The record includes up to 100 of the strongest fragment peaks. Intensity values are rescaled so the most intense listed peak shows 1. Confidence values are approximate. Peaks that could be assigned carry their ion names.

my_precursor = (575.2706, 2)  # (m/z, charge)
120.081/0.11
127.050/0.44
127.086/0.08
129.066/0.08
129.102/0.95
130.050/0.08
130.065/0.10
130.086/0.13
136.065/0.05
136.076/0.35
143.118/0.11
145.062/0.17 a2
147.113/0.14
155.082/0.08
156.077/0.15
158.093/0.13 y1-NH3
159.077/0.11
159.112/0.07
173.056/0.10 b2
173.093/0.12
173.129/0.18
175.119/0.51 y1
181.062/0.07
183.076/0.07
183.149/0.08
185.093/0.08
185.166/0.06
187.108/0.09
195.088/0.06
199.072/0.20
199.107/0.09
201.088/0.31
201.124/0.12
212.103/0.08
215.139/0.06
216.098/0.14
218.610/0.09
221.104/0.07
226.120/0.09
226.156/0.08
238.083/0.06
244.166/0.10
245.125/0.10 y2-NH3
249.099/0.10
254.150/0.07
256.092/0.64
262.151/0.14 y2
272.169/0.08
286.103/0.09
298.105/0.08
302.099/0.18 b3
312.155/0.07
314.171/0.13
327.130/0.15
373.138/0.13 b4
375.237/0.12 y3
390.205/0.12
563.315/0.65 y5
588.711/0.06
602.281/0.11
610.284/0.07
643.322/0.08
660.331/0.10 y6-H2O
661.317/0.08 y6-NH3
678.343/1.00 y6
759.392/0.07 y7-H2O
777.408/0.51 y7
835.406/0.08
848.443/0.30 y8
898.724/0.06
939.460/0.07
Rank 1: [+27.9949]-GSEAVDSTLSR
Match confidence: leaning, 80%
Also possible: GS[+27.9949]EAVDSTLSR - doubtful, 5%
Same sequence; the site is what is uncertain.
Source protein: Uncharacterized protein (NFIA_059970, A1DPC0) | Location: 398-408

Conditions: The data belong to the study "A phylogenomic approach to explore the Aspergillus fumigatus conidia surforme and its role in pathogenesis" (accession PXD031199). Experimental condition: material: conidial surface peptides (trypsin shaving); medium: potato dextrose agar. Digestion of the proteins employed trypsin. MS/MS acquired on Q Exactive HF.